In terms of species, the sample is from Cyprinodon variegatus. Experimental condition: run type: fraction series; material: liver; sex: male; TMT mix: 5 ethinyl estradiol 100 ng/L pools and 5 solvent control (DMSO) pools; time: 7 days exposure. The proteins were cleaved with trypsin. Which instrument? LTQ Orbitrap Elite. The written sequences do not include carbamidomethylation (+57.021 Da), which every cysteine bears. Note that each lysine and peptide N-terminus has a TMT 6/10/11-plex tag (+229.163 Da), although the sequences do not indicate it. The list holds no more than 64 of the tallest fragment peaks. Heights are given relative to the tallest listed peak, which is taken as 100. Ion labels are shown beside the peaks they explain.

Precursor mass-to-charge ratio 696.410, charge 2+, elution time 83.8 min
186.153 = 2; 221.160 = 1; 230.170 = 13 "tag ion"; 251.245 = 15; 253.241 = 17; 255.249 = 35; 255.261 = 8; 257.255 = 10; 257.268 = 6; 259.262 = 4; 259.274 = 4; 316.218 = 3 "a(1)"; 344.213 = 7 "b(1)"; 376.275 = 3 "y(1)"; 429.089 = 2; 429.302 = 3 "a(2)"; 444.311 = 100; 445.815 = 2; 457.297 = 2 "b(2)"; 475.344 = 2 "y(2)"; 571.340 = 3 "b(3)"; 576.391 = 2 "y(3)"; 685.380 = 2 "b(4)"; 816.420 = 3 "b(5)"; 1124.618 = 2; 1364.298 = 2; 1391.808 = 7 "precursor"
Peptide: NINNMTVK, 0.90
Molecular formula: C54[13C]8H108N14[15N]2O17S; Monoisotopic mass: 1390.8008 Da; Intensity explained: 19%; From protein: Aldehyde dehydrogenase domain-containing protein (A0A3Q2FSW7); Position in protein: 9-16; Measured neutral mass: 1390.805 Da; Order taken from the database: none